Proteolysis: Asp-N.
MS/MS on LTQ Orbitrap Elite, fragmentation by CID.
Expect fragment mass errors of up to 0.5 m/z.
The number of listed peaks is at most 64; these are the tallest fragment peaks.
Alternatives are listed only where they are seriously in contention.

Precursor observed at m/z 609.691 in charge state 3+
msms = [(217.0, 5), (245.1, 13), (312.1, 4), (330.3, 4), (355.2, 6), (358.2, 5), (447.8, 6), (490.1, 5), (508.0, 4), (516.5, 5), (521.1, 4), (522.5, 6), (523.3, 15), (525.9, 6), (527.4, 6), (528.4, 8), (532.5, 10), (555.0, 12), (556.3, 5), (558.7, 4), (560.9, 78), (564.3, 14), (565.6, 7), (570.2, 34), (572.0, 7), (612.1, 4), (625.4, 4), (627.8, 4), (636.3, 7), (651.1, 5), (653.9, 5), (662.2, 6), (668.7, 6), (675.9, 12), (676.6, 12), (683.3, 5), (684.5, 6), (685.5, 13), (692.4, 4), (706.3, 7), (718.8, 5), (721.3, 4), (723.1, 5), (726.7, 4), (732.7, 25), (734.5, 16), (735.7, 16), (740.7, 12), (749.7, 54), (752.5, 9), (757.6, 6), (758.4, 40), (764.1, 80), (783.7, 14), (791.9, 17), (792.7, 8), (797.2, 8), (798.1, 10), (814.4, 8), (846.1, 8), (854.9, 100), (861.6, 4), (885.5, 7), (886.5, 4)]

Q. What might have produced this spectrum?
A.
  DELTKQVKSLKVGAPLT 0.99

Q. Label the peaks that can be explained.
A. 217.0 -> a2, 245.1 -> b2, 312.1 -> y3-H2O, 532.5 -> b15+++, 570.2 -> b16+++ or b5-NH3, 685.5 -> y7 or b12++, 735.7 -> y14++, 740.7 -> b14-H2O++, 749.7 -> b14++, 791.9 -> y15++, 798.1 -> b15++, 814.4 -> b7, 854.9 -> b16++, 885.5 -> y9, 886.5 -> y9 13C